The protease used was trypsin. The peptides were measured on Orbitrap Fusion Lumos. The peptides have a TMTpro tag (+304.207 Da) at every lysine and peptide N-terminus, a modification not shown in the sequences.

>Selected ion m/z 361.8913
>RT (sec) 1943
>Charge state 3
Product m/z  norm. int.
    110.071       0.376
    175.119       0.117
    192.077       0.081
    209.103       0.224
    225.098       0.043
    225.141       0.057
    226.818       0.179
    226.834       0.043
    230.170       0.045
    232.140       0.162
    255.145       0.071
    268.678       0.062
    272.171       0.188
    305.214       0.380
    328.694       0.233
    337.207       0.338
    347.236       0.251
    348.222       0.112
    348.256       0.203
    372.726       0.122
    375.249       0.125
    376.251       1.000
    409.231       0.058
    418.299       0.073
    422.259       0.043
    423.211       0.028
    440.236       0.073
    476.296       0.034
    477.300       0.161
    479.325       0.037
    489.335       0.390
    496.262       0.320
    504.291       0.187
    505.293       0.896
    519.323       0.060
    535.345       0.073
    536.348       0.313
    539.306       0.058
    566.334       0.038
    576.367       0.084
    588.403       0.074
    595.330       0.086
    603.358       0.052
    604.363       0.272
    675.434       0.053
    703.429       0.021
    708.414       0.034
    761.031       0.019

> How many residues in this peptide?
The peptide has 7 residues.

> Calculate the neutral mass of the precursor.
The m/z less the proton mass (1.00728), all multiplied by 3, is 1082.652 Da.

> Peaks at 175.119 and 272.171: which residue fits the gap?
The residue mass of proline (P) is 97.053, which matches the gap of 97.052.

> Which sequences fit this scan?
{"ALVSHPR": 0.99}

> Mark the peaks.
b_1+ (376.25) | b_2+ (489.34) | cleaved tag (305.21) | imm H (110.07) | y_4+ (496.26) | a_1+ (348.26) | y_2+ (272.17) | y_1+ (175.12) | y_5+ (595.33) | b_3+ (588.40) | y_2-NH3+ (255.15) | y_3+ (409.23) | b_4+ (675.43) | y_6+ (708.41)

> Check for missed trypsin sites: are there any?
No, none.